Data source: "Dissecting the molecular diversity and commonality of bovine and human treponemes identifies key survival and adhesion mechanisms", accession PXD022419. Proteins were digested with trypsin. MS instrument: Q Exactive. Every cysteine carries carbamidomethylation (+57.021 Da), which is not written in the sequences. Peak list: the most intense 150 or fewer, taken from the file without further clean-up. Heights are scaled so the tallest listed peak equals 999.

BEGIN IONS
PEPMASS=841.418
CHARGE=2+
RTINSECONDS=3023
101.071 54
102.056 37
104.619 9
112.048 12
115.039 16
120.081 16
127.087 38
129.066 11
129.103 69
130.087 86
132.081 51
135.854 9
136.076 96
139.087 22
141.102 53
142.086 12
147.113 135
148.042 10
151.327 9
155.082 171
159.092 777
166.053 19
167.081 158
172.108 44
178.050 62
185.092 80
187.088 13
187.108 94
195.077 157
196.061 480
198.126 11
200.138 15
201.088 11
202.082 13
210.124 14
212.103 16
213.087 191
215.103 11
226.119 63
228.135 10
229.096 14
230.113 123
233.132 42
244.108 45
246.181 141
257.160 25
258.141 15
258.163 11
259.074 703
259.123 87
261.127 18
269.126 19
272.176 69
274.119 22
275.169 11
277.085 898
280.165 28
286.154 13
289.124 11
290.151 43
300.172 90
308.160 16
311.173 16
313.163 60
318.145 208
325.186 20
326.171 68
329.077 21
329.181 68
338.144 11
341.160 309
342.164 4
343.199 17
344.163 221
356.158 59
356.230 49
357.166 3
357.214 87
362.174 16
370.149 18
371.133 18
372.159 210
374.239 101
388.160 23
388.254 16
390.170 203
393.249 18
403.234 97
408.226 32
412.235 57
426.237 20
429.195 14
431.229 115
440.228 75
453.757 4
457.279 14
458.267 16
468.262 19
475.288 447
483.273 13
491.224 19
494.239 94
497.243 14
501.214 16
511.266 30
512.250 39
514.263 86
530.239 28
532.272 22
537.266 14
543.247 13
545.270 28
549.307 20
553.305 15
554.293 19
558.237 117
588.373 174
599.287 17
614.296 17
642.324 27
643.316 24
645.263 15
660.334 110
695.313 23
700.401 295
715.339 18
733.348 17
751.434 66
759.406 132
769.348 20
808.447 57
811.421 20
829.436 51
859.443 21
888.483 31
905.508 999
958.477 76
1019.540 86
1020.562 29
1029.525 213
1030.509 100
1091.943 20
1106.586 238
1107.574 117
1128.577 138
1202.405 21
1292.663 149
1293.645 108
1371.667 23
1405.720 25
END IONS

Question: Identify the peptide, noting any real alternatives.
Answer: EM[+15.9949]IWSNPGYITQVK
How sure: 0.99
Alternatives: none

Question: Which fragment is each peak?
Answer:
mz,ion
147.113,y1
246.181,y2
374.239,y3
475.288,y4
588.373,y5
751.434,y6
905.508,y8
1106.586,y10
1292.663,y11
277.085,b2
390.170,b3
129.103,y1-H2O
130.087,y1-NH3
356.230,y3-H2O
357.214,y3-NH3
457.279,y4-H2O
888.483,y8-NH3
213.087,b2-CH4SO
259.074,b2-H2O
326.171,b3-CH4SO
372.159,b3-H2O
512.250,b4-CH4SO
558.237,b4-H2O
645.263,b5-H2O
102.056,a1
362.174,a3
127.087,int(PG-CO)
155.082,int(PG)
200.138,int(QV-CO)
202.082,int(SN)
212.103,int(NP)
228.135,int(QV)
230.113,int(TQ)
233.132,int(M[+15.9949]I-CO)
261.127,int(M[+15.9949]I)
269.126,int(NPG)
272.176,int(IW-CO)
274.119,int(WS)
300.172,int(IW)
311.173,int(TQV-H2O)
318.145,int(PGY)
325.186,int(ITQ-H2O)
329.181,int(TQV)
343.199,int(ITQ)
356.158,int(SNPG)
370.149,int(WSN-H2O)
388.160,int(WSN)
431.229,int(PGYI)
660.334,int(PGYITQ)
101.071,imm Q
136.076,imm Y
159.092,imm W

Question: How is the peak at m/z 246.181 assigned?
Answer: The ion at m/z 246.181 is y2, corresponding to the last 2 residues (VK), charge 1+.